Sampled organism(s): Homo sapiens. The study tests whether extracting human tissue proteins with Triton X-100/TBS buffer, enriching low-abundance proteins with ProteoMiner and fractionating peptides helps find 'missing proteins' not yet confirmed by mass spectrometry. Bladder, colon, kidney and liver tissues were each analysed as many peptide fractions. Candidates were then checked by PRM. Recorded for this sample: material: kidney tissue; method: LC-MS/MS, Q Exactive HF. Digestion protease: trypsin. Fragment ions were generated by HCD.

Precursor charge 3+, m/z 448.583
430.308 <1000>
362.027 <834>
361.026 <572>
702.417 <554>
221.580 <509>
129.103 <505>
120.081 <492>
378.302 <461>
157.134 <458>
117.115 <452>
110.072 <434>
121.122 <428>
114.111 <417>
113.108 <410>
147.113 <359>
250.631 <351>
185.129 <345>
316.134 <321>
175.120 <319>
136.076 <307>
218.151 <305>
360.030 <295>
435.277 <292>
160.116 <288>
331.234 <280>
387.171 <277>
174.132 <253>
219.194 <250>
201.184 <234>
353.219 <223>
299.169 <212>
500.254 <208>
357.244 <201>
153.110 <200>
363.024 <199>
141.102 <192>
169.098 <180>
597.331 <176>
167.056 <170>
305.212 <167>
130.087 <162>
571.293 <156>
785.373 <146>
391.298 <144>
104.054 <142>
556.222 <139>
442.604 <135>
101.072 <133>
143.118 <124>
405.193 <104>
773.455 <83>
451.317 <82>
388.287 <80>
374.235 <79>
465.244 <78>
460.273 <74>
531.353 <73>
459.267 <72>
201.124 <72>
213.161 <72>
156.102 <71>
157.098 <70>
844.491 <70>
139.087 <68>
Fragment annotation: 147.113 = y1 +K, 218.151 = y2 +A, 331.234 = y3 +I, 430.308 = y4 +V, 531.353 = y5 +T, 702.417 = y7 +GN, 773.455 = y8 +A, 844.491 = y9 +A, 185.129 = b2 +IA, 353.219 = b4 +PA, 500.254 = b5 +M[+15.9949], 571.293 = b6 +A, 129.103 = y1-H2O, 130.087 = y1-NH3, 201.124 = y2-NH3, 157.134 = a2, 316.134 = internal PAM[+15.9949], 387.171 = internal APAM[+15.9949], 104.054 = Imm-M
Best match: IAPAM[+15.9949]AAGNTVIAK
Reliability: secure, 99%
PTMs: oxidation on M5
Cleavages seen: 10 of 13
Observed mass: 1342.727 Da
Residues the ladder does not order: I1-A2, P3-A4, G8-N9